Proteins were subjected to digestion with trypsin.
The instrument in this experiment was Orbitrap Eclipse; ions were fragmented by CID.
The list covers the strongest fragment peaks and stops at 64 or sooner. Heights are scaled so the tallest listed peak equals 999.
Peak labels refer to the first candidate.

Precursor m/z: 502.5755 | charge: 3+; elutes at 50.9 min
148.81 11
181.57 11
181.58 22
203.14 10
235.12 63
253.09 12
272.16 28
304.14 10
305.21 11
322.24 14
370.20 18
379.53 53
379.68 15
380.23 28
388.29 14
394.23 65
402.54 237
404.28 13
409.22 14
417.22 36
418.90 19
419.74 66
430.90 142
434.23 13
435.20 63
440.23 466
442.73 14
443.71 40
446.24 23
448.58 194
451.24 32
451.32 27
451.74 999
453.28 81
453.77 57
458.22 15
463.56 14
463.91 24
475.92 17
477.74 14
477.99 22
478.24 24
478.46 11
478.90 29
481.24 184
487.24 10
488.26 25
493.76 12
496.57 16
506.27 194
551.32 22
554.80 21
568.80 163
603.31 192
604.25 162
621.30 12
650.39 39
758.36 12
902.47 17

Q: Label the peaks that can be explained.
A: 203.14 is y2, 604.25 is y5, 404.28 is b1, 551.32 is b2, 650.39 is b3, 394.23 is b4^2, 902.47 is b5, 451.74 is b5^2, 568.80 is b7^2, 272.16 is y3-98, 409.22 is y4-98, 506.27 is y5-98, 621.30 is y6-98, 758.36 is y7-98, 379.68 is y7-98^2, 442.73 is b5-18^2, 603.31 is b8-98^2, 481.24 is precursor-64^3, 496.57 is precursor-18^3, 235.12 is PH internal, 253.09 is HD internal, 305.21 is whole tag

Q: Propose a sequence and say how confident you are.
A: [TMTpro]-VM[Oxidation]VHDPHS[Phospho]LA
Estimated probability: 0.99

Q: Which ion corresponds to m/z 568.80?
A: Identity of m/z 568.80: b7^2 - the first 7 residues (VMVHDPH), charge 2+.

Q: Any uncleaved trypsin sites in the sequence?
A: None.

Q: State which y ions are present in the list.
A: y2 and y5.

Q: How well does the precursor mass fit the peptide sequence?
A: The calculated m/z is 502.5763, so the error is -1.5 ppm.